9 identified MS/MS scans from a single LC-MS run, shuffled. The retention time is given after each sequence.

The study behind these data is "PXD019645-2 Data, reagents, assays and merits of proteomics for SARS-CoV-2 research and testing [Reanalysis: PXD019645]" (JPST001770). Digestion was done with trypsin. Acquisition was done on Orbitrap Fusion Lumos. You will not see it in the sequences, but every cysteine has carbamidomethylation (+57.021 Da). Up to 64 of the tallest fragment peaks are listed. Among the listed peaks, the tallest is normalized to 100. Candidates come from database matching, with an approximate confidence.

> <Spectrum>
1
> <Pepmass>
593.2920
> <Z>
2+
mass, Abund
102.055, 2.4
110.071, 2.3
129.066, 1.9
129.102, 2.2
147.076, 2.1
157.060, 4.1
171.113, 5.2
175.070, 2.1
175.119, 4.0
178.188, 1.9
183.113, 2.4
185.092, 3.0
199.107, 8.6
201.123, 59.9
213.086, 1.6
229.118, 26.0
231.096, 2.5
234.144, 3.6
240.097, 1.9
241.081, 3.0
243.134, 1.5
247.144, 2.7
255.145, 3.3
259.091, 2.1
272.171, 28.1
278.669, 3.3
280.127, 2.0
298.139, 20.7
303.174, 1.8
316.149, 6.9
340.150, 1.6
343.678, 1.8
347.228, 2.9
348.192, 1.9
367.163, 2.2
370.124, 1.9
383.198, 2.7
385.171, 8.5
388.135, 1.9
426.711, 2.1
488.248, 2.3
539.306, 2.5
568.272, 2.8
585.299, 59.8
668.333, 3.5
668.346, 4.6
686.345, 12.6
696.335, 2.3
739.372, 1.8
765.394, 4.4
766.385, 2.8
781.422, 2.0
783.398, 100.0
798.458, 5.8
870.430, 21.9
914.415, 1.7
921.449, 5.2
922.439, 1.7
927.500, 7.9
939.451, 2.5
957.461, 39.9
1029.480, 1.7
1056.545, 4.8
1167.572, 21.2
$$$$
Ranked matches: {"DLSSPTPSEPR": "99%"}
Peaks accounted for: y1 = 175.119; y2 = 272.171; y4 = 488.248; y5 = 585.299; y6 = 686.345; y6++ = 343.678; y7 = 783.398; y8 = 870.430; y9 = 957.461; b2 = 229.118; b3 = 316.149; b9 = 914.415; y2-NH3 = 255.145; y5-NH3 = 568.272; y6-H2O = 668.333; y7-H2O = 765.394; y8-H2O++ = 426.711; y9-H2O = 939.451; b3-H2O = 298.139; b4-H2O = 385.171; a2 = 201.123; internal SS-CO = 147.076; internal SS-H2O = 157.060; internal PT-CO = 171.113; internal SS = 175.070; internal SP = 185.092; internal PT = 199.107; imm(E) = 102.055
RT: 6.5 min

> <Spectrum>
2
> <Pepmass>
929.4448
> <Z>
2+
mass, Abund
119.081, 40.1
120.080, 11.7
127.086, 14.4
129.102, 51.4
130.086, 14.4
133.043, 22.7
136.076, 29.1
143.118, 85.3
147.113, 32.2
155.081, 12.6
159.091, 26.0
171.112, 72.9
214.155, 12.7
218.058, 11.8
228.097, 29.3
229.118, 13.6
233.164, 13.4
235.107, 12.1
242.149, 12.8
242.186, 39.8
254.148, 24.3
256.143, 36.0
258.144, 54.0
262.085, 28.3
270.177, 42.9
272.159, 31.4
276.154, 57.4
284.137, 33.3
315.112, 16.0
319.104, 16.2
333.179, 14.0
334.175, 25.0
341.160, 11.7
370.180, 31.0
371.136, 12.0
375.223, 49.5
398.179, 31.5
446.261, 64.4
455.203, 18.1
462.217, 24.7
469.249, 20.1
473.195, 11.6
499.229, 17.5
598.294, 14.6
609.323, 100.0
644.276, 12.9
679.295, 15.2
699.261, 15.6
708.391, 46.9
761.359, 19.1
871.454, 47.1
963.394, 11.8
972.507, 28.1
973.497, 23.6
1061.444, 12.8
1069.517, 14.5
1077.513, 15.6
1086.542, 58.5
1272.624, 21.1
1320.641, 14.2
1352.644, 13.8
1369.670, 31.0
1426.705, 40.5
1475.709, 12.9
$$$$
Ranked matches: {"AVTCGPWNTYVYAVEK": "99%"}
Peaks accounted for: y1 = 147.113; y2 = 276.154; y3 = 375.223; y4 = 446.261; y5 = 609.323; y6 = 708.391; y7 = 871.454; y8 = 972.507; y9 = 1086.542; y10 = 1272.624; y11 = 1369.670; y12 = 1426.705; b2 = 171.112; b3 = 272.159; y1-H2O = 129.102; y1-NH3 = 130.086; y2-H2O = 258.144; y9-NH3 = 1069.517; y11-NH3 = 1352.644; b3-H2O = 254.148; a2 = 143.118; internal GP-CO = 127.086; internal GP = 155.081; internal CG = 218.058; internal VE = 229.118; internal YA = 235.107; internal PW-CO = 256.143; internal TC = 262.085; internal PW = 284.137; internal CGP = 315.112; internal TCG = 319.104; internal VYA = 334.175; internal GPW = 341.160; internal PWN = 398.179; internal GPWN = 455.203; internal PWNT = 499.229; internal PWNTYV = 761.359; imm(C(cam)) = 133.043; imm(Y) = 136.076; imm(W) = 159.091
RT: 12.9 min

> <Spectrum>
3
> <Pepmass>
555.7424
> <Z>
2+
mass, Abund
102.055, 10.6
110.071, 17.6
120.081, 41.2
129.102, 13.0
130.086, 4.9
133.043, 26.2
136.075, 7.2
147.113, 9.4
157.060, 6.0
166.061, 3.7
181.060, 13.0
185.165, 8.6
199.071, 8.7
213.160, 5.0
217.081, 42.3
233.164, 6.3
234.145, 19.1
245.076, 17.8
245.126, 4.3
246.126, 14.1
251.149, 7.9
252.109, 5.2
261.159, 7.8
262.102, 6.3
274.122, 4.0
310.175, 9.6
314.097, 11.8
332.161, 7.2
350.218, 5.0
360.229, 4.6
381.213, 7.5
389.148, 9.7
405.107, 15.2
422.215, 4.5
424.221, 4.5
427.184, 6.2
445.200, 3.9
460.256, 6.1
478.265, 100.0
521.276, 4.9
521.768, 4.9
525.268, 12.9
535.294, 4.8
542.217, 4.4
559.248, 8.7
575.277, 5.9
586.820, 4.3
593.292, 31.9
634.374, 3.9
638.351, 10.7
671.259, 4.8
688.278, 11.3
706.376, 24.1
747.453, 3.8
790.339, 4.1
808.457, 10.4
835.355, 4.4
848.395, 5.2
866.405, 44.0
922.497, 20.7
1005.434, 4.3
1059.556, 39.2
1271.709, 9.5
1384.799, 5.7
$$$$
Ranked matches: {"DECIDPFSK": "99%"}
Peaks accounted for: y1 = 147.113; y2 = 234.145; y3 = 381.213; y4 = 478.265; y5 = 593.292; y6 = 706.376; y7 = 866.405; b2 = 245.076; b3 = 405.107; y1-H2O = 129.102; y1-NH3 = 130.086; y4-H2O = 460.256; y5-H2O = 575.277; y7-H2O = 848.395; a2 = 217.081; internal PF = 245.126; internal CI-CO = 246.126; internal CI = 274.122; internal PFS = 332.161; internal CID = 389.148; imm(E) = 102.055; imm(F) = 120.081; imm(C(cam)) = 133.043
RT: 10.3 min

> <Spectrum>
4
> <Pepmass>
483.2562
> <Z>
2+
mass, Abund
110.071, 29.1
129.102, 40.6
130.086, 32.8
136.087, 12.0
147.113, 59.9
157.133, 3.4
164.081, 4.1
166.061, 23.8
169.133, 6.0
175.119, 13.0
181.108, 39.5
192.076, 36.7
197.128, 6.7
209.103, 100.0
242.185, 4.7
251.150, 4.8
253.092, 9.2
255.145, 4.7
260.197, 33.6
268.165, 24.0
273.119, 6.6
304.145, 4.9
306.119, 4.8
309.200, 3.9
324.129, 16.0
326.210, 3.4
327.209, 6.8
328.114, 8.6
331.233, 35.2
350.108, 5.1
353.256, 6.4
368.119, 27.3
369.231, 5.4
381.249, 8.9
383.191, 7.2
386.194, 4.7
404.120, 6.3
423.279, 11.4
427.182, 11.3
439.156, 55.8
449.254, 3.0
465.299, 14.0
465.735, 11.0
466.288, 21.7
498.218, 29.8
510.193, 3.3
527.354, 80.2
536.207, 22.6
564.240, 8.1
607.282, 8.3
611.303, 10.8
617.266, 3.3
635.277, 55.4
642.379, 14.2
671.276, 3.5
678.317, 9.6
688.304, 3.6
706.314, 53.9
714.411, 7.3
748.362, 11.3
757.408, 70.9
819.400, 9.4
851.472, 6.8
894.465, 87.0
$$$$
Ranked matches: {"AHDDPVALK": "99%"}
Peaks accounted for: y1 = 147.113; y2 = 260.197; y3 = 331.233; y5 = 527.354; y6 = 642.379; y7 = 757.408; y8 = 894.465; b2 = 209.103; b3 = 324.129; b4 = 439.156; b5 = 536.207; b6 = 635.277; b7 = 706.314; b8 = 819.400; y1-H2O = 129.102; y1-NH3 = 130.086; y2-H2O = 242.185; b3-H2O = 306.119; b6-H2O = 617.266; b7-H2O = 688.304; a2 = 181.108; a6 = 607.282; a7 = 678.317; internal PV-CO = 169.133; internal PV = 197.128; internal HD = 253.092; internal PVA = 268.165; internal DDP = 328.114; internal HDD = 368.119; internal PVAL = 381.249; internal DPVA = 383.191; internal DDPV = 427.182; imm(H) = 110.071
RT: 4.8 min

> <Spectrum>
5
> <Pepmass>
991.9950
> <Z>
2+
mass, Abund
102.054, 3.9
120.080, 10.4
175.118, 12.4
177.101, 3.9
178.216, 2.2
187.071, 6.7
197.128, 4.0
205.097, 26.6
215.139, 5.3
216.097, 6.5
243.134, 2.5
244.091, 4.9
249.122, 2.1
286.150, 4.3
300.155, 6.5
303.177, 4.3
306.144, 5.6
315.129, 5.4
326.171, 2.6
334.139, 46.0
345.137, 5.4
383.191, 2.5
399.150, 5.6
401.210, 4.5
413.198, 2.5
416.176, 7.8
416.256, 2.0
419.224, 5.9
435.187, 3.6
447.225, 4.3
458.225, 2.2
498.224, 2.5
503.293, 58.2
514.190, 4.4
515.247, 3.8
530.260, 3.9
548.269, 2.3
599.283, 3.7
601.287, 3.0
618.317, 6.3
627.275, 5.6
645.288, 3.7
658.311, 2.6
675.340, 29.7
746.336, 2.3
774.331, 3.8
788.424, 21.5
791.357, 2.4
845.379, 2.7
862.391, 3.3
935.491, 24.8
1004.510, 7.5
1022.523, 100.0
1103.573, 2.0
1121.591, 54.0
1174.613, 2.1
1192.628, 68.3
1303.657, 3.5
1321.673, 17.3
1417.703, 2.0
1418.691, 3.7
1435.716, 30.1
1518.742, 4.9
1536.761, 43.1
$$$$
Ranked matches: {"FGEITNEAVSFLGDSLQR": "99%"}
Peaks accounted for: y1 = 175.118; y2 = 303.177; y3 = 416.256; y4 = 503.293; y5 = 618.317; y6 = 675.340; y7 = 788.424; y8 = 935.491; y9 = 1022.523; y10 = 1121.591; y11 = 1192.628; y12 = 1321.673; y13 = 1435.716; y14 = 1536.761; b2 = 205.097; b3 = 334.139; b4 = 447.225; b5 = 548.269; b7 = 791.357; b8 = 862.391; y2-NH3 = 286.150; y5-NH3 = 601.287; y6-NH3 = 658.311; y9-H2O = 1004.510; y10-H2O = 1103.573; y11-H2O = 1174.613; y12-H2O = 1303.657; y13-H2O = 1417.703; y13-NH3 = 1418.691; y14-H2O = 1518.742; b5-H2O = 530.260; b6-NH3 = 645.288; b7-NH3 = 774.331; a2 = 177.101; a3 = 306.144; a4 = 419.224; internal GE = 187.071; internal IT-H2O = 197.128; internal IT = 215.139; internal TN = 216.097; internal EI = 243.134; internal NE = 244.091; internal GEI = 300.155; internal NEA = 315.129; internal TNE = 345.137; internal TNEA = 416.176; internal EITN = 458.225; imm(E) = 102.054; imm(F) = 120.080
RT: 16.0 min

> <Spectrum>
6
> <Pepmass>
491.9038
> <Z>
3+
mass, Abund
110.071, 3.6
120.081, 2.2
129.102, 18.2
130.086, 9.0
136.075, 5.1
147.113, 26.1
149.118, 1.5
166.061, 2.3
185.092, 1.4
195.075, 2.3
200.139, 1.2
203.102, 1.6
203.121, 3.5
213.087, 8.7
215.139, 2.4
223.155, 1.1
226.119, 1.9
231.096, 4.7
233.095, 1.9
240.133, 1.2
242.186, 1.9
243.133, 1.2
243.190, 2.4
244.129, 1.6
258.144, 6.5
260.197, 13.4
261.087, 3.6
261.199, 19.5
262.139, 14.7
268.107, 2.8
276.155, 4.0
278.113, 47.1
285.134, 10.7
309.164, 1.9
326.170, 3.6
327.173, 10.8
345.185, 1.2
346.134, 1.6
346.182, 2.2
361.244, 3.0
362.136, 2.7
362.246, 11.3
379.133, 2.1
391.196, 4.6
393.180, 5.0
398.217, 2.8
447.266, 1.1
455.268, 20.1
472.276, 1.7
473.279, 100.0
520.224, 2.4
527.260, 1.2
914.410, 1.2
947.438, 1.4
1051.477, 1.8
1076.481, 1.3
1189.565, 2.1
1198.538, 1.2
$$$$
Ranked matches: {"FHLEANNKEDEK": "99%"}
Peaks accounted for: y1 = 147.113; y2 = 276.155; y4 = 520.224; y8 = 947.438; y9 = 1076.481; y10 = 1189.565; b2 = 285.134; b3 = 398.217; b4 = 527.260; b10 = 1198.538; y1-H2O = 129.102; y1-NH3 = 130.086; y2-H2O = 258.144; imm(H) = 110.071; imm(F) = 120.081
RT: 3.8 min

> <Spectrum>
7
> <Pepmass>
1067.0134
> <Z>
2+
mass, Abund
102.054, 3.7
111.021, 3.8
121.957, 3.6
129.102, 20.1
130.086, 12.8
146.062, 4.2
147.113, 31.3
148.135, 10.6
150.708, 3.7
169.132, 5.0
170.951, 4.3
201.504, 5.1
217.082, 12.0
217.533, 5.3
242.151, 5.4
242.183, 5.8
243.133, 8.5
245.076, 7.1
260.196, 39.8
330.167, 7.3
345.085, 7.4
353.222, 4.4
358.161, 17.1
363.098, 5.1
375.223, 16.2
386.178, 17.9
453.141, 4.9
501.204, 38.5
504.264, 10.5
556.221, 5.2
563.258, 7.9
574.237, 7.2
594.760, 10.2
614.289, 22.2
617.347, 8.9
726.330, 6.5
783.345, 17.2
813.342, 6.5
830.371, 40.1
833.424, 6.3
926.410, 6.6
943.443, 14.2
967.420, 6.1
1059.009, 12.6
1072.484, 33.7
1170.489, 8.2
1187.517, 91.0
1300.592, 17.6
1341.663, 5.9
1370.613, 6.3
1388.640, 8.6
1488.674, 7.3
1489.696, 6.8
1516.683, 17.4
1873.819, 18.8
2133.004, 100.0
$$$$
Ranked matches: {"RNDDISELEDLSELEDLK": "99%"}
Peaks accounted for: y1 = 147.113; y2 = 260.196; y3 = 375.223; y4 = 504.264; y5 = 617.347; y7 = 833.424; b3 = 386.178; b4 = 501.204; b5 = 614.289; b7 = 830.371; b8 = 943.443; b9 = 1072.484; b10 = 1187.517; b11 = 1300.592; b13 = 1516.683; b16 = 1873.819; y1-H2O = 129.102; y1-NH3 = 130.086; y2-H2O = 242.183; b7-NH3 = 813.342; b8-NH3 = 926.410; b10-NH3 = 1170.489; b12-NH3 = 1370.613; a13 = 1488.674; p = 2133.004; internal SE = 217.082; internal EL = 243.133; internal ED = 245.076; internal ISE = 330.167; internal LED = 358.161; imm(E) = 102.054
RT: 14.4 min

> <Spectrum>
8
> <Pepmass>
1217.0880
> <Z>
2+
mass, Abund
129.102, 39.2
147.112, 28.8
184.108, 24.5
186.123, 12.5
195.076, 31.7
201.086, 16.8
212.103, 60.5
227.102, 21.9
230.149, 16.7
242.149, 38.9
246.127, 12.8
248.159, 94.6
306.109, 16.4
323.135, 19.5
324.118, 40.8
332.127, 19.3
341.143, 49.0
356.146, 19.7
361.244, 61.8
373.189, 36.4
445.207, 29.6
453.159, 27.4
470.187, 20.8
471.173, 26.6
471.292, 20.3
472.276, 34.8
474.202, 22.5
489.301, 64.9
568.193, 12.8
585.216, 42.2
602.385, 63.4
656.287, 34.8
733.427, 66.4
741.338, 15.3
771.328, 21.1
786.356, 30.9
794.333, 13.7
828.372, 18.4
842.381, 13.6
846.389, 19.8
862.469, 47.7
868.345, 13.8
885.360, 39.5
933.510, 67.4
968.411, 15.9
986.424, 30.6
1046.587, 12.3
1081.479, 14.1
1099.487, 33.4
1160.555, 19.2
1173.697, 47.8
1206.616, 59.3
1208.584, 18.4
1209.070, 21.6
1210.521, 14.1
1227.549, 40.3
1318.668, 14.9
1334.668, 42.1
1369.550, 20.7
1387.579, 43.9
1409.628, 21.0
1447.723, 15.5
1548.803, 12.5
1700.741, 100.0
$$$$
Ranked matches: {"NPEEDGKDTLQCIAEMLQITK": "99%"}
Peaks accounted for: y1 = 147.112; y2 = 248.159; y3 = 361.244; y4 = 489.301; y5 = 602.385; y6 = 733.427; y7 = 862.469; y8 = 933.510; y9 = 1046.587; y10 = 1206.616; y11 = 1334.668; y13 = 1548.803; b2 = 212.103; b3 = 341.143; b4 = 470.187; b5 = 585.216; b8 = 885.360; b9 = 986.424; b10 = 1099.487; b11 = 1227.549; b12 = 1387.579; b14++ = 786.356; b15 = 1700.741; y1-H2O = 129.102; y2-H2O = 230.149; y4-H2O = 471.292; y4-NH3 = 472.276; b2-NH3 = 195.076; b3-H2O = 323.135; b3-NH3 = 324.118; b4-NH3 = 453.159; b5-NH3 = 568.193; b8-NH3 = 868.345; b9-H2O = 968.411; b10-H2O = 1081.479; b11-NH3 = 1210.521; b12-H2O = 1369.550; a2 = 184.108; p-NH3++ = 1208.584; internal GK = 186.123; internal AE = 201.086; internal PE = 227.102; internal LQ = 242.149; internal AEM = 332.127; internal PEE = 356.146; internal MLQ = 373.189; internal IAEM = 445.207; internal PEED = 471.173; internal CIAE = 474.202; internal PEEDGK = 656.287
RT: 16.3 min

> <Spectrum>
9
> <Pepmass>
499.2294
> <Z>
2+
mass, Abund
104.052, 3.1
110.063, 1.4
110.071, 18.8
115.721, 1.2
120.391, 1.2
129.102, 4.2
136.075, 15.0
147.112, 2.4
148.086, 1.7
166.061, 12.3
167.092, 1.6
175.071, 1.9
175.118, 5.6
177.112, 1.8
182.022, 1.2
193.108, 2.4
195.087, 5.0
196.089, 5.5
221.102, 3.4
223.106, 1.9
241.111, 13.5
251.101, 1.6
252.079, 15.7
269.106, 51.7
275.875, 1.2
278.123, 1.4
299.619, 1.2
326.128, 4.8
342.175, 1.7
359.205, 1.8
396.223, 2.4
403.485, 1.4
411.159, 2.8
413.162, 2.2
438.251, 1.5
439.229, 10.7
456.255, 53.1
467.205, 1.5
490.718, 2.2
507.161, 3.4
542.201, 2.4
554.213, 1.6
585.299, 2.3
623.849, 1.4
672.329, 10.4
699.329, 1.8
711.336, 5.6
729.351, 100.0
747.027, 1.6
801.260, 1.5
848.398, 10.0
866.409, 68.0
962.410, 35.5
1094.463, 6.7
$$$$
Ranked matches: {"MHGSEPPSR": "99%"}
Peaks accounted for: y1 = 175.118; y3 = 359.205; y4 = 456.255; y5 = 585.299; y6 = 672.329; y7 = 729.351; y8 = 866.409; b2 = 269.106; b3 = 326.128; b4 = 413.162; b5 = 542.201; y3-NH3 = 342.175; y4-NH3 = 439.229; y7-H2O = 711.336; y8-H2O = 848.398; a2 = 241.111; p-NH3++ = 490.718; internal HG-CO = 167.092; internal HG = 195.087; internal HGSE = 411.159; imm(M) = 104.052; imm(H) = 110.071
RT: 2.3 min